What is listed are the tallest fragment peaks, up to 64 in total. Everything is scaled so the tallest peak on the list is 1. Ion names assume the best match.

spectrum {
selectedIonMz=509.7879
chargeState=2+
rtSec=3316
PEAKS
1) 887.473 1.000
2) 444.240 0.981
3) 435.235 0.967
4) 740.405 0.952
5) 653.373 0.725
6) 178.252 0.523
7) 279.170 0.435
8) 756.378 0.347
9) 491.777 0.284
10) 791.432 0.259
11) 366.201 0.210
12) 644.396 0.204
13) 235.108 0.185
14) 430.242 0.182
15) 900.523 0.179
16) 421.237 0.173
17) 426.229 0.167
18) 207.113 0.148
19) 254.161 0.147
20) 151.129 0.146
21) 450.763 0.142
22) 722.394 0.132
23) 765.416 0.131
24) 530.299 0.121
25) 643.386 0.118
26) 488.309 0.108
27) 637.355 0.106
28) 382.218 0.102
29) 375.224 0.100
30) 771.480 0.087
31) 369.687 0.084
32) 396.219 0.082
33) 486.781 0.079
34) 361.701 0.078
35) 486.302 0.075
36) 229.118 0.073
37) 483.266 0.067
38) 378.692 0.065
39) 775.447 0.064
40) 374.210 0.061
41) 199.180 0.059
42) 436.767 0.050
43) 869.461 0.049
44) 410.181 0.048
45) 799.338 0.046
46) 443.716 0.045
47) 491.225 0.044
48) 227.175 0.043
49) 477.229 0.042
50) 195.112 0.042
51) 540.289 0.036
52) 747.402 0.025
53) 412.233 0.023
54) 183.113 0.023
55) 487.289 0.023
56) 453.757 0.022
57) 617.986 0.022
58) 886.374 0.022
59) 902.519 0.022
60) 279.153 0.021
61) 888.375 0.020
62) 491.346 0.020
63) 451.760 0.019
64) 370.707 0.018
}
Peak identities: 279.170 y2, 366.201 y3, 637.355 y6, 765.416 y7, 254.161 b2, 382.218 b3, 483.266 b4, 540.289 b5, 653.373 b6, 740.405 b7, 370.707 b7^2+, 887.473 b8, 444.240 b8^2+, 747.402 y7-H2O, 722.394 b7-H2O, 361.701 b7-H2O^2+, 869.461 b8-H2O, 435.235 b8-H2O^2+, 207.113 int SF-CO, 235.108 int SF
First choice: RPQTGLSFL, 99%
PTMs: none; Monoisotopic mass: 1017.5607 Da; Intensity explained: 60%; Cleavages seen: 7 of 8; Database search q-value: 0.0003; From protein: 26S proteasome regulatory subunit 6B (PSMC4, P43686); Organism: Homo sapiens
Likely also present: ILM[Oxidation]GVLKEV, charge 2, m/z 509.30; its peaks: 227.175 b2, 374.210 b3, 375.224 y3, 488.309 y4, 530.299 b5, 643.386 b6, 644.396 y6, 771.480 b7, 791.432 y7, 900.523 b8

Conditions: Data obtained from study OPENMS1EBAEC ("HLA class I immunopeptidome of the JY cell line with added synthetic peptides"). Source species: Homo sapiens. Conditions of this sample: strain: JY cell line. These are peptides measured without any protease digest. The data were collected using CID fragmentation.